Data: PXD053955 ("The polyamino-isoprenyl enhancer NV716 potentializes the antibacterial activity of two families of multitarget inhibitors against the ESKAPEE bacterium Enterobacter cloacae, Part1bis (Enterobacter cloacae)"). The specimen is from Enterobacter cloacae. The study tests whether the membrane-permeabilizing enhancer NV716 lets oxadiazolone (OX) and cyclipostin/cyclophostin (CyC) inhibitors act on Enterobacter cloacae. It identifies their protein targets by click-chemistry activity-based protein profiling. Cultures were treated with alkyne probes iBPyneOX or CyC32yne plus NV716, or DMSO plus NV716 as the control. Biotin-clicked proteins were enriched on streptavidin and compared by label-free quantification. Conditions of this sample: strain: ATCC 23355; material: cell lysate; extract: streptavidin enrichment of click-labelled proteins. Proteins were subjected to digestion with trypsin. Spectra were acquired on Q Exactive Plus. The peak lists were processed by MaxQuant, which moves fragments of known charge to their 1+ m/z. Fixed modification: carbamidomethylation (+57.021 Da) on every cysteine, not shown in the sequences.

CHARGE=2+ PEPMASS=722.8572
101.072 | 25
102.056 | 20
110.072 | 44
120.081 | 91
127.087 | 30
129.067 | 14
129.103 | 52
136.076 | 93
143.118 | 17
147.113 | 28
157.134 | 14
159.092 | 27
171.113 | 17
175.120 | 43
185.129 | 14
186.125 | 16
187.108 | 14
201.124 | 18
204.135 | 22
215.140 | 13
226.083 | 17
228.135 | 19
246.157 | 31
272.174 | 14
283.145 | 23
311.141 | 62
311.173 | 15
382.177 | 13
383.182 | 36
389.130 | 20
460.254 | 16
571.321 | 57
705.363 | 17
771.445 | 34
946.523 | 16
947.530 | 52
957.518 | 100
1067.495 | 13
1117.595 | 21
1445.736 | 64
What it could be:
- SGDEVWSLPLDAR, very strong, 99%
Calculated monoisotopic mass: 1443.6994 Da; Error: +0.3 ppm; Matched intensity: 26%; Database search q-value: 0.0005; Order not fixed by the main ion series: S1-E4, S7-L8, P9-D11
Fragment ions: 175.12 (y1 +R); 246.16 (y2 +A); 571.32 (y5 +PLD); 771.45 (y7 +SL); 957.52 (y8 +W); 389.13 (b4); 102.06 (imm. E); 159.09 (imm. W)